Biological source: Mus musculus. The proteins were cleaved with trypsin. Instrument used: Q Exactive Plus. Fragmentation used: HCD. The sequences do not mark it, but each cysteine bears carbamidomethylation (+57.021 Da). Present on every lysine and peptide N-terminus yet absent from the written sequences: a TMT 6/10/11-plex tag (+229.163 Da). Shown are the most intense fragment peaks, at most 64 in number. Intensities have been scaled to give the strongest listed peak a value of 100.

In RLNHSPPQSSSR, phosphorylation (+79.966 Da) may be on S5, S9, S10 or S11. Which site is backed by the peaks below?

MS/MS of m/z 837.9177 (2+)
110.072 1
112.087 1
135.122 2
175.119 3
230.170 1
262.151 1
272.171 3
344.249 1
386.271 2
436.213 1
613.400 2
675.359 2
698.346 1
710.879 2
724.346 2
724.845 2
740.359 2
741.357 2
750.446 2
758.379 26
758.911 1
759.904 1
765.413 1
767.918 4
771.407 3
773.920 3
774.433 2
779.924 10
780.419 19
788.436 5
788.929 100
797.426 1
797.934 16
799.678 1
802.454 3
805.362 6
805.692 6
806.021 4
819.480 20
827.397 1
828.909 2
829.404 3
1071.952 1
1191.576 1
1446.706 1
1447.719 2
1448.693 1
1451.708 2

The site is S5, that is, RLNHS(+79.97)PPQSSSR. The ions y4 at 436.213 and y7 at 758.379 fit S5 and not S9. What is seen for y4 at 436.213 and y7 at 758.379 fits S5 and does not fit S10. On the basis of y2 at 262.151, y4 at 436.213 and y7 at 758.379, the site that fits is S5, not S11.

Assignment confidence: near certain
Peak labels: 110.07 = imm H; 112.09 = imm R-NH3; 175.12 = y1; 230.17 = whole tag; 262.15 = y2; 386.27 = b1; 436.21 = y4; 613.40 = b3; 698.35 = b10-H2O++; 741.36 = y7-NH3; 758.38 = y7; 788.93 = prec-H3PO4++; 819.48 = b5-H3PO4; 827.40 = y8-H3PO4; 828.91 = prec-H2O++; 829.40 = prec-NH3++; 1191.58 = y11-H3PO4